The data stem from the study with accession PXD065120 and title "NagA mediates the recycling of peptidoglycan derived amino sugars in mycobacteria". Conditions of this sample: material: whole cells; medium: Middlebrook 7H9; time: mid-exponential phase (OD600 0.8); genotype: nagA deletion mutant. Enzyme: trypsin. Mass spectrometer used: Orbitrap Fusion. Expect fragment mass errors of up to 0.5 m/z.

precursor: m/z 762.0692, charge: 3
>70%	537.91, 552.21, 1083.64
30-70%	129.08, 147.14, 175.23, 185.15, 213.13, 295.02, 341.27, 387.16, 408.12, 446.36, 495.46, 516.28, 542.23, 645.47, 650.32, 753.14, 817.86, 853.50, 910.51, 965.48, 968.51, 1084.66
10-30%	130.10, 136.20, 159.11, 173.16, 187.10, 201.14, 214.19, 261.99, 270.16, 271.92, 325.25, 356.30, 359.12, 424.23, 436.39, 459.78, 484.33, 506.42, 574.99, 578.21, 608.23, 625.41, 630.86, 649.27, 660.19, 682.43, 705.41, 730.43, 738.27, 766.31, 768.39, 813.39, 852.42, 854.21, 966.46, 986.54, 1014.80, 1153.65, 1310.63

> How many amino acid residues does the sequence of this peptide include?
22 residues long.

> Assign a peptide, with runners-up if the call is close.
LSEHLAAGADHVPVQVLTSPDK
Chance of being right: 99%

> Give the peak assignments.
- 129.08: y1-H2O
- 147.14: y1
- 173.16: a2
- 201.14: b2
- 261.99: y2
- 359.12: y3
- 446.36: y4
- 552.21: b11 2+
- 650.32: b13 2+
- 660.19: y6 or y12 2+
- 813.39: b16 2+
- 817.86: y16 2+
- 965.48: b10
- 966.46: b10 isotope
- 986.54: y9
- 1083.64: y10
- 1084.66: y10 isotope

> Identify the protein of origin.
Luciferase-like domain-containing protein (MSMEG_1514, A0QSK8), residues 262 to 283; the same sequence is also encoded elsewhere (other genes: 1).